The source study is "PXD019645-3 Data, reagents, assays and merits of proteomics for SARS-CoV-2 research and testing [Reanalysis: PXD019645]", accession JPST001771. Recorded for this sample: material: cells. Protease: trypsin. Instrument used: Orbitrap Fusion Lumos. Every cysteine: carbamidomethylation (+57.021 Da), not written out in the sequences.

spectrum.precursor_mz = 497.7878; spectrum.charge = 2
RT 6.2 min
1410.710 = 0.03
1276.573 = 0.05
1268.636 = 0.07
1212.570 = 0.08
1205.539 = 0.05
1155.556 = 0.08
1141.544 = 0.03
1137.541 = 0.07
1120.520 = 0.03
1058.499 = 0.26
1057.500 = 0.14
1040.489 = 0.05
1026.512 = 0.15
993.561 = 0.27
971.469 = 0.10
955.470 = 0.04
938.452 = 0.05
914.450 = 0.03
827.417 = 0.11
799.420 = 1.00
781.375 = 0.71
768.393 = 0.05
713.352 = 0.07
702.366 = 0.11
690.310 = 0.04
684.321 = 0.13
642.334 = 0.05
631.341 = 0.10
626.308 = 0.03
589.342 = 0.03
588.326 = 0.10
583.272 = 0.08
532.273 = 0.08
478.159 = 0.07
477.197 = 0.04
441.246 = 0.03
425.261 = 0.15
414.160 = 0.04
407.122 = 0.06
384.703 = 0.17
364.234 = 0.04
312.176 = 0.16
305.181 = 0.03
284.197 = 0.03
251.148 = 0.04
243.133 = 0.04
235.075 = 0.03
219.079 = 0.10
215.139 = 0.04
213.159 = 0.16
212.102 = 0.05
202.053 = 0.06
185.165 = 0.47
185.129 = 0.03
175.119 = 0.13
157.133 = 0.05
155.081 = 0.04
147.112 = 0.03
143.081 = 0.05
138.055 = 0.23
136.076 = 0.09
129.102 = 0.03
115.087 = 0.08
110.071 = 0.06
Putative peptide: LLHVIEDR - highly likely
Molecular formula: C44H75N13O13 | Calculated mass: 993.5607 Da | Mass error: +0.3 ppm | Explained intensity: 10%
Peak annotations: 110.071 [imm(H)]; 175.119 [y1]; 364.234 [b3]; 384.703 [y6 2+]; 441.246 [y7 2+]; 532.273 [y4]; 631.341 [y5]; 768.393 [y6]